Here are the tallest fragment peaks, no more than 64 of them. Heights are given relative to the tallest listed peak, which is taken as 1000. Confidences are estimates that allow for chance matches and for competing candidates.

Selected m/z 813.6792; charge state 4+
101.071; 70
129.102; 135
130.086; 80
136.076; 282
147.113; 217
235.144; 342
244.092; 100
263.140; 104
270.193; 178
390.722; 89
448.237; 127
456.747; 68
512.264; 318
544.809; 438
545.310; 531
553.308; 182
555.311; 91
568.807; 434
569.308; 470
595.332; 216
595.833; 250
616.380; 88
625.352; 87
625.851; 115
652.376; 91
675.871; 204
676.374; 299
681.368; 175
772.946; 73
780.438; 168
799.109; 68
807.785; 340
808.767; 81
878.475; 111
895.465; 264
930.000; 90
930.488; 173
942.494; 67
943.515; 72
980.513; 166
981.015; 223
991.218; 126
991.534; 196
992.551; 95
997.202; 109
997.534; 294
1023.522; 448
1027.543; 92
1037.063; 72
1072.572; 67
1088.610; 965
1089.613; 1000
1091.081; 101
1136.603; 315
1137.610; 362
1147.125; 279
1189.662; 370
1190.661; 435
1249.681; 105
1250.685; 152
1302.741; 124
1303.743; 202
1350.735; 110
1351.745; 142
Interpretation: YVDFLVKNEALTNDINALTKEKDELEVK (tentative)
Measured neutral mass: 3250.688 Da
Annotated peaks: 129.102 -> y1-H2O; 130.086 -> y1-NH3; 136.076 -> Imm-Y; 147.113 -> y1; 235.144 -> a2; 263.140 -> b2; 930.000 -> y16++; 980.513 -> y17++; 981.015 -> y17++ 13C; 997.202 -> y26+++; 997.534 -> y26+++ 13C; 1037.063 -> y18++; 1072.572 -> y19++
Probably co-isolated: RIPADQVDQLLTPIFDREAIK (3+, m/z 813.45): 270.193 -> b2; 553.308 -> b5; 616.380 -> y5; 681.368 -> b6; 780.438 -> b7; 878.475 -> y7; 895.465 -> b8; 1023.522 -> b9; 1088.610 -> y9; 1136.603 -> b10; 1189.662 -> y10; 1302.741 -> y11; 1350.735 -> b12

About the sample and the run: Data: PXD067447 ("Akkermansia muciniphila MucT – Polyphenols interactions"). Organism of origin: Akkermansia muciniphila ATCC BAA-835. Recorded for this sample: strain: MucT (ATCC BAA-835); material: cells; medium: basal medium; treatment: vehicle control; time: 12 h. Digestion protease: trypsin. Fragmentation: HCD; instrument: Orbitrap Exploris 480.